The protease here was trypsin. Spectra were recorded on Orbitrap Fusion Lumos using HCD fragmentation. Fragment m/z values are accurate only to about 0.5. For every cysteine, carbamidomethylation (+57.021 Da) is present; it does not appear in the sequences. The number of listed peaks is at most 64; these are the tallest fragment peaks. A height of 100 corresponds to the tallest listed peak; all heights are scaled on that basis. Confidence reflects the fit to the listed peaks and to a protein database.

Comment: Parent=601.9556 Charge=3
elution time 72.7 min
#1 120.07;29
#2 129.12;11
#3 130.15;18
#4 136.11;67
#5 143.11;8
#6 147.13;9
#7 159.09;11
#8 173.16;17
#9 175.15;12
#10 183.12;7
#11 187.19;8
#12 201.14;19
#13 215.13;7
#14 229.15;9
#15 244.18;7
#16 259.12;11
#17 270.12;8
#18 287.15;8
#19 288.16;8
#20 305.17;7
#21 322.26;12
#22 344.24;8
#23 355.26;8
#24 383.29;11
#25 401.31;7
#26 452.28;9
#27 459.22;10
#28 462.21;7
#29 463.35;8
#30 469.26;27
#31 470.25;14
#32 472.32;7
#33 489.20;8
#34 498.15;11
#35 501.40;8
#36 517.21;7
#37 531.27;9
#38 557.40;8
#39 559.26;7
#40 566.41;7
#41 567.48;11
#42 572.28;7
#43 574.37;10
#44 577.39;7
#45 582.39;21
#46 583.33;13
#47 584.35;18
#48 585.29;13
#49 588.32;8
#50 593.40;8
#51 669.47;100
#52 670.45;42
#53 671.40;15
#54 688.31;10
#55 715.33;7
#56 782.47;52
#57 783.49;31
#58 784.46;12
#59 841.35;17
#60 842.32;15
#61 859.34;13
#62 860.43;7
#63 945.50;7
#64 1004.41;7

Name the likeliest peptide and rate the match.
EGTLDGDNGYISLFFR (very high, 99%)

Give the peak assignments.
ion	m/z
y5	669.47
Y immonium	136.11
y6	782.47
y5 iso1	670.45
y6 iso1	783.49
F immonium	120.07
y3	469.26
y4	582.39
b9-H2O	841.35
b9	859.34
y1	175.15
y2	322.26
a2	159.09
b7	688.31
y3-NH3	452.28
b3	288.16
b3-H2O	270.12
b2	187.19
b4	401.31
y7	945.50
b10-H2O	1004.41
b9 iso1	860.43
y2-NH3	305.17